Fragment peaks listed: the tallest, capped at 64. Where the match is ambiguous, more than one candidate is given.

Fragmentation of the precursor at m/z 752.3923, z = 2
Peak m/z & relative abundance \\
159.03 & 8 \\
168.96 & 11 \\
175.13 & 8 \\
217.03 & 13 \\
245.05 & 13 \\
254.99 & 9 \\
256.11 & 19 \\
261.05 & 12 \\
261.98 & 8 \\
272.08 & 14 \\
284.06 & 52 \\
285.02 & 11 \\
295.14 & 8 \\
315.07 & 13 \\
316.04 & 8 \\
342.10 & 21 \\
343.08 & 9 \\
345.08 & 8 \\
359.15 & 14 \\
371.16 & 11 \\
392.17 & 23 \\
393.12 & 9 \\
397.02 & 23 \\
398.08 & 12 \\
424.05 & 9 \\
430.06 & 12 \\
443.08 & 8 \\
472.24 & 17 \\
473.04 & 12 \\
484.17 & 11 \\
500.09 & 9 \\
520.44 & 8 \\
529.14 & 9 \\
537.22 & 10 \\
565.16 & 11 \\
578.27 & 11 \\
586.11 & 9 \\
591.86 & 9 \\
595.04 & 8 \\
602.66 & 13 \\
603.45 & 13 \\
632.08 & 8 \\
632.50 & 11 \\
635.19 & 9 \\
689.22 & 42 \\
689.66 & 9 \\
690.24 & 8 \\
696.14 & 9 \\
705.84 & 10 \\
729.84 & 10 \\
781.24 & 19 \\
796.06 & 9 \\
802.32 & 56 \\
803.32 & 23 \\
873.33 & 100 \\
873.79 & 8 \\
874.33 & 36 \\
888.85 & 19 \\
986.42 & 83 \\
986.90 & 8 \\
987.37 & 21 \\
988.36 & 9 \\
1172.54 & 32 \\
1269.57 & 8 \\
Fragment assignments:
immonium W 159.03
y1 175.13
b2-H2O 217.03
y2 272.08
y3-NH3 342.10
y6 2+ 345.08
y3 359.15
y4 472.24
b4-H2O 500.09
y6 689.22
y7 802.32
y7 isotope 803.32
y8 873.33
y9 986.42
y10 1172.54
y11 1269.57
Leading candidate: FSPWLALGC[+57.0215]LSPR 99%
Modified residues: carbamidomethylation on C9
Molecular formula: C70H106N18O17S
Monoisotopic mass: 1502.7704 Da
Matched intensity: 43%
Bonds covered: 10 of 12
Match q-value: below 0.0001
Protein match: Cryptochrome DASH (Tery_4538, Q10W56)
Location: 250-262
Residues the ladder does not order: F1-S2, G8-C9

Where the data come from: The sample material stems from Trichodesmium erythraeum IMS101. Sample details: strain: IMS101. Protease: trypsin. MS/MS acquired on Orbitrap Fusion. Fragment m/z values are accurate only to about 0.5.